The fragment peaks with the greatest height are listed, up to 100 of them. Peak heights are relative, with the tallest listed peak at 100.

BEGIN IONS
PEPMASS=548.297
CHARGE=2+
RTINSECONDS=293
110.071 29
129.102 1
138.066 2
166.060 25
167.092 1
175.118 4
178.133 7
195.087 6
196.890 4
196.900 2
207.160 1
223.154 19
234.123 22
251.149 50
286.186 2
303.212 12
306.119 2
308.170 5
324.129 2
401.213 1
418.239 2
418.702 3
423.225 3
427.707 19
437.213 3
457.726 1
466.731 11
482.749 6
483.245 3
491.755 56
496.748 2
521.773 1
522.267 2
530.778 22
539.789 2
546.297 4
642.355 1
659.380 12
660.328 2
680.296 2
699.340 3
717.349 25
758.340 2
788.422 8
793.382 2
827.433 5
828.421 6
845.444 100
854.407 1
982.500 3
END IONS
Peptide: LHGELQDRK [99%]
PTMs: none; Elemental formula: C46H78N16O15; Theoretical neutral mass: 1094.5833 Da; Share of listed intensity explained: 70%; Backbone bonds with an ion: 7 of 8; Measured neutral mass: 1094.579 Da; Order not shown by the fragments: R8-K9
Peak labels:
110.07: immonium H
129.10: y1-H2O
167.09: HG-CO internal
195.09: HG internal
223.15: a2
251.15: b2
286.19: y2-NH3
303.21: y2
306.12: HGE-H2O internal
308.17: b3
324.13: HGE internal
401.21: y3-NH3
418.24: y3
423.23: y7^2
437.21: b4
466.73: b8-NH3^2
482.75: y8-H2O^2
483.25: y8-NH3^2
491.76: y8^2
546.30: y4
642.36: y5-NH3
659.38: y5
788.42: y6
793.38: b7
827.43: y7-H2O
828.42: y7-NH3
845.44: y7
982.50: y8

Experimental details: Sample: Homo sapiens. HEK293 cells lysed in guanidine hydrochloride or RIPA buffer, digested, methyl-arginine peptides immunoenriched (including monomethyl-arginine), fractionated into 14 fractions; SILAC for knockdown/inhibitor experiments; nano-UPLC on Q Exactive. Experimental condition: strain: HEK293; material: cells; extract: total proteome; method: SILAC labelling; fraction: 13. Proteins were cut into peptides with trypsin. Precursor fragmentation: HCD.